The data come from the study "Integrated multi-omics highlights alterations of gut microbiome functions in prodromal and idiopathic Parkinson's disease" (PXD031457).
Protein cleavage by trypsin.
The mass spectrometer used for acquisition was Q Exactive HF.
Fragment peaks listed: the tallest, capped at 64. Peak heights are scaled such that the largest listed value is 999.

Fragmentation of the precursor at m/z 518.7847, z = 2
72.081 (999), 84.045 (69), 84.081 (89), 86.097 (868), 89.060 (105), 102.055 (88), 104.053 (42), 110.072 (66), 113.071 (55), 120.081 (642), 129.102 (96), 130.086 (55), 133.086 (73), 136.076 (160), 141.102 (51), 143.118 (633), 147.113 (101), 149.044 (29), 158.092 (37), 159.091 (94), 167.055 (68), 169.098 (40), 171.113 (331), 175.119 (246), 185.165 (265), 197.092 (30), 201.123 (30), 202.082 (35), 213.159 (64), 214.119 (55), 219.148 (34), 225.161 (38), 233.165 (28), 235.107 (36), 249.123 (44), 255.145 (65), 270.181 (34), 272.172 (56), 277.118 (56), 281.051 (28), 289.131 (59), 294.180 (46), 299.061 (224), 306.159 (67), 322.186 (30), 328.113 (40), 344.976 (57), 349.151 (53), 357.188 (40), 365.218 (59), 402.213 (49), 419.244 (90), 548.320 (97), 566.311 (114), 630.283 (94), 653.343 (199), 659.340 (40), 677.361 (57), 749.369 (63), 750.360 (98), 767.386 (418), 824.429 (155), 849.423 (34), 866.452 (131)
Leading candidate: GLVNSFLMR [confident]
Modifications: none
Formula: C46H77N13O12S
Monoisotopic mass: 1035.5535 Da
Mass error: +1.3 ppm
Bonds covered: 7 of 8
Precursor neutral mass: 1035.555 Da
Peak annotations: 72.081 (imm. V), 86.097 (imm. L/I), 104.053 (imm. M), 120.081 (imm. F), 143.118 (a2), 158.092 (y1-NH3), 171.113 (b2), 175.119 (y1), 185.165 (LV-CO internal), 202.082 (NS internal), 213.159 (LV internal), 214.119 (VN internal), 235.107 (SF internal), 270.181 (b3), 289.131 (y2-NH3), 306.159 (y2), 349.151 (NSF internal), 402.213 (y3-NH3), 419.244 (y3), 566.311 (y4), 653.343 (y5), 749.369 (y6-H2O), 750.360 (y6-NH3), 767.386 (y6), 849.423 (y7-NH3), 866.452 (y7)